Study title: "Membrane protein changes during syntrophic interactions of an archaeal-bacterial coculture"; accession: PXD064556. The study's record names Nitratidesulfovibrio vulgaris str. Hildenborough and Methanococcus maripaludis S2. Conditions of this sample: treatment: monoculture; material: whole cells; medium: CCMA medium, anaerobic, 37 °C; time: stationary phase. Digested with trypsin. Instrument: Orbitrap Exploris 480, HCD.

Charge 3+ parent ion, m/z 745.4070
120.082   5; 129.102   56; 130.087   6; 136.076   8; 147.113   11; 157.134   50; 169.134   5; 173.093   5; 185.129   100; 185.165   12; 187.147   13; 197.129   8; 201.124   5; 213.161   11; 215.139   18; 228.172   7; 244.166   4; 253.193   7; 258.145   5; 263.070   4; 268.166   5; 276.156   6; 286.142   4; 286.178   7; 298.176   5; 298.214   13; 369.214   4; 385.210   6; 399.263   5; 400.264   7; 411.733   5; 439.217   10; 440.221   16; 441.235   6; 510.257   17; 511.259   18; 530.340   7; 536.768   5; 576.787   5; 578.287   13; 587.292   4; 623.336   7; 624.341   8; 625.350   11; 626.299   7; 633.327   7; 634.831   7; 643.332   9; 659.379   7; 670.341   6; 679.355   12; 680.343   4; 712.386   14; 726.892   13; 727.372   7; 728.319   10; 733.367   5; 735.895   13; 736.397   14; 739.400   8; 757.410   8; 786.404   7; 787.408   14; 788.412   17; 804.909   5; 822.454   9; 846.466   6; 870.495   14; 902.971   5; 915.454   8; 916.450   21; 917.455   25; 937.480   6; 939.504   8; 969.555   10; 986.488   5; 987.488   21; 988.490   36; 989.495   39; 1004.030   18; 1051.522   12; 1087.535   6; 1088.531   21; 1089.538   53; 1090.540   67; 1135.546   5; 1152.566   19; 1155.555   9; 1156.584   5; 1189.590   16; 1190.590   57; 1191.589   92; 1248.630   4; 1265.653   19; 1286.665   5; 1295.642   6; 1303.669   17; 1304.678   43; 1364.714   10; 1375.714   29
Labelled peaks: y1-H2O = 129.102; y9 = 1152.566; y10 = 1265.653; y17++ = 1004.030; b14++ = 788.412; y18+++ = 712.386; b8 = 870.495; y8 = 1051.522; y1 = 147.113; y11 = 1364.714; b9 = 969.555; y6 = 822.454; y12++ = 739.400; b7 = 757.410; y16++ = 939.504; immonium Y = 136.076; y10++ = 633.327; b2 = 228.172; y4 = 530.340; y5 = 659.379; y14++ = 846.466; y7 = 937.480; y1-NH3 = 130.087; y9++ = 576.787; y9-NH3 = 1135.546; y6++ = 411.733; y10-NH3 = 1248.630
Call: VKEADTLLVLTNDYELNRK
Estimated probability: 99%
Mods: none
Chemical formula: C98H164N26O33
Theoretical neutral mass: 2233.1954 Da
Matched intensity: 21%
Bonds covered: 14 of 18
Source protein: Phosphoesterase, RecJ-like:TrkA-N:Phosphoesterase, DHHA1 (MMP0285, Q6M0I5)
Residues: 60-78
Measured neutral mass: 2233.199 Da
Residues the ladder does not order: A4-D5, T6-L7, L16-R18